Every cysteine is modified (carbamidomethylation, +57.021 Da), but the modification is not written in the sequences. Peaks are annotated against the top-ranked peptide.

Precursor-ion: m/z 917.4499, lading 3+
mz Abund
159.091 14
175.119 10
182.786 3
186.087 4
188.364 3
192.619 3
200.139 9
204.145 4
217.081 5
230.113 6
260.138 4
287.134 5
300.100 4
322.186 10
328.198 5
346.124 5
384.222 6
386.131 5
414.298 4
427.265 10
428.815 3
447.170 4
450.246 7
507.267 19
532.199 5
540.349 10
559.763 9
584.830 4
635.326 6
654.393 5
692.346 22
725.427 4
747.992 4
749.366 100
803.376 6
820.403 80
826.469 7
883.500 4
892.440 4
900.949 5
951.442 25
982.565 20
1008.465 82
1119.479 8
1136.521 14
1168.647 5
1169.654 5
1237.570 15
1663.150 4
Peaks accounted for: {"y1": 175.119, "y2": 322.186, "y3": 450.246, "y4": 507.267, "y5": 635.326, "y6": 692.346, "y7": 749.366, "y8": 820.403, "y9": 951.442, "y10": 1008.465, "y11": 1136.521, "y12": 1237.570, "b2": 200.139, "b3": 328.198, "b4": 427.265, "b5": 540.349, "b6": 654.393, "b7": 725.427, "b8": 826.469, "b9": 883.500, "b10": 982.565, "b11": 1168.647, "b11++": 584.830, "y8-NH3": 803.376, "internal-NA": 186.087, "internal-TD": 217.081, "internal-TQ": 230.113, "internal-NAT": 287.134, "internal-TDE": 346.124, "internal-TDET": 447.170, "internal-WTDE": 532.199, "imm(W)": 159.091, "b11 M+1": 1169.654}
ID: AKQVINATGVWTDETQGMAGGQGQFR - 99%
Modified residues: none
Chemical formula: C117H184N36O39S
Bond coverage: 22 of 25
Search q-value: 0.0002
Neutral mass: 2749.328 Da

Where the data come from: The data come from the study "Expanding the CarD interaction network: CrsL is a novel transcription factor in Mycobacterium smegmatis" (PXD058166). Taxonomy: Mycolicibacterium smegmatis. Sample details: material: cells; genotype: wild type (untagged); time: stationary phase (24 h); medium: Middlebrook 7H9 with 0.2% glycerol and 0.05% Tween 80; extract: anti-FLAG immunoprecipitation eluate. Proteolysis: trypsin. Instrument: Orbitrap Fusion Lumos (fragmentation by HCD).